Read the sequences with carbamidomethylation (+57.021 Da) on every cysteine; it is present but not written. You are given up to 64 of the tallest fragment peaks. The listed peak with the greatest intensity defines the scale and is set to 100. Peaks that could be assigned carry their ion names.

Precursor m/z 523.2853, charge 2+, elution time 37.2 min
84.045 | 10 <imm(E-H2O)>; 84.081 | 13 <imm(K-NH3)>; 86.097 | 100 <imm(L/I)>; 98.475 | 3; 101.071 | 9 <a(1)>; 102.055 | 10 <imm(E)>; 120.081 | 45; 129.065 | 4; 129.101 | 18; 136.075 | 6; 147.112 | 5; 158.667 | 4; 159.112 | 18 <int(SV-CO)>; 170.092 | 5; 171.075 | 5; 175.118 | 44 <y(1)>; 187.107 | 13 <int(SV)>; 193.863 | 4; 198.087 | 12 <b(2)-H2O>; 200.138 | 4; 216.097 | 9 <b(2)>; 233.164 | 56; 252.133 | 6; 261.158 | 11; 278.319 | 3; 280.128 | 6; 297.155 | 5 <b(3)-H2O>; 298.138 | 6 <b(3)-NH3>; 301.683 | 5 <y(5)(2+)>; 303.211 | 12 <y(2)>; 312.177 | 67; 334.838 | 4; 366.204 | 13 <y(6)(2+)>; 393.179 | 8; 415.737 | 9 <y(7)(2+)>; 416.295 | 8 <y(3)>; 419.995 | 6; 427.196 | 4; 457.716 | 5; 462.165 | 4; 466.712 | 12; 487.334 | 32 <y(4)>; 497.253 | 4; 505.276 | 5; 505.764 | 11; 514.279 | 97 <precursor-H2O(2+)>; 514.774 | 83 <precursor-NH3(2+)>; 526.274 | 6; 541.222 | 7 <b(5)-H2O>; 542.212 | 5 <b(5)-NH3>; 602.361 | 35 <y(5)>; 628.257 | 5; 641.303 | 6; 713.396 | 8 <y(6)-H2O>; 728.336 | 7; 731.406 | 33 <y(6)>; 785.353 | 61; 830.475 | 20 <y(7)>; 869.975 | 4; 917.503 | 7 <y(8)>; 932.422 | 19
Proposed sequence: QSVEDALKR [high, 99%]
Mods: none
Monoisotopic mass: 1044.5564 Da
Mass error: -0.3 ppm
Cleavages seen: 8 of 8
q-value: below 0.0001
From protein: IolS (BATR1942_17900, A0ABM5M2W5)
Species: Bacillus atrophaeus
Precursor neutral mass: 1044.556 Da
Order taken from the database: none
Probable second peptide in the scan: IFGSDVDHR, charge 2, m/z 523.26; its peaks: b(2) = 261.16, y(2) = 312.18, y(4) = 526.27, y(5) = 641.30, y(7) = 785.35, y(8) = 932.42

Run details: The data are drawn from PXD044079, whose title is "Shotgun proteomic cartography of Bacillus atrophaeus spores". The sample material stems from Bacillus atrophaeus ATCC 9372. Recorded for this sample: strain: ATCC 9372; material: spores; extract: SDS-PAGE single band, trypsin digest. Proteolytic enzyme: trypsin. Spectrometer: Q Exactive HF.